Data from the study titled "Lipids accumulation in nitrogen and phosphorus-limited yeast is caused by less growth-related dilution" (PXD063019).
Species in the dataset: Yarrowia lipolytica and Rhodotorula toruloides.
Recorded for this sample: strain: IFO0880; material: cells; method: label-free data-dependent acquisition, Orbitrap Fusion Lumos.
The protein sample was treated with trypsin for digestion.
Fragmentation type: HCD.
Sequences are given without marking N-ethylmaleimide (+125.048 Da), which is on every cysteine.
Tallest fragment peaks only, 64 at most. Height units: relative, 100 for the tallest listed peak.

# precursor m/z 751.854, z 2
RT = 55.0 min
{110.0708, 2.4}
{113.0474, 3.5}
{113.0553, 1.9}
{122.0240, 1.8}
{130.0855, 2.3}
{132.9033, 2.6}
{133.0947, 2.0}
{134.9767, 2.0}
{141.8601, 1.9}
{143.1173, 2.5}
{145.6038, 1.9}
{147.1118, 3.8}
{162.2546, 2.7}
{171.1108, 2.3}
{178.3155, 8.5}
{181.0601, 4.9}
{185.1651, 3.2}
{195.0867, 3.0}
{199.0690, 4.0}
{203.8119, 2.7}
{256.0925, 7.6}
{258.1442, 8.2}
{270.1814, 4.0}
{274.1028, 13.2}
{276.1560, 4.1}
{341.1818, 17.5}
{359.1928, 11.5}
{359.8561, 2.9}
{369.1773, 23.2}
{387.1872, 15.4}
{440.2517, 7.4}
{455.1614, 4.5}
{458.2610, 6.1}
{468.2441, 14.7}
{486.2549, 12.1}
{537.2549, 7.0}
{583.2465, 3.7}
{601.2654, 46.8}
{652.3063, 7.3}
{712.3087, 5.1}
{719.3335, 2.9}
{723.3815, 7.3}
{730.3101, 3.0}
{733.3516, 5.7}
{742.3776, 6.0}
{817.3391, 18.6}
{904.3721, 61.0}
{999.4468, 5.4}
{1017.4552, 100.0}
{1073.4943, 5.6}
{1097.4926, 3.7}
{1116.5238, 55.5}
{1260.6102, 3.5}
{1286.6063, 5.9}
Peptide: ESGLVLSSEPCEK (very strong, 99%)
Modifications: only the fixed ones; Elemental formula: C63H103N15O25S; Monoisotopic mass: 1501.6970 Da; Intensity explained: 76%; Backbone bonds with an ion: 9 of 12; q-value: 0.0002; Measured neutral mass: 1501.693 Da; Stretches of unproven order: E1-G3, P10-C11
Labelled peaks: 130.0855 y1-NH3+, 143.1173 GL-CO internal, 147.1118 y1+, 171.1108 GL internal, 199.0690 b2-H2O+, 256.0925 b3-H2O+, 258.1442 y2-H2O+, 270.1814 GLV internal, 274.1028 b3+, 276.1560 y2+, 359.1928 a4+, 369.1773 b4-H2O+, 387.1872 b4+, 455.1614 EPC internal, 458.2610 a5+, 468.2441 b5-H2O+, 486.2549 b5+, 601.2654 y4+, 730.3101 y5+, 817.3391 y6+, 904.3721 y7+, 999.4468 y8-H2O+, 1017.4552 y8+, 1116.5238 y9+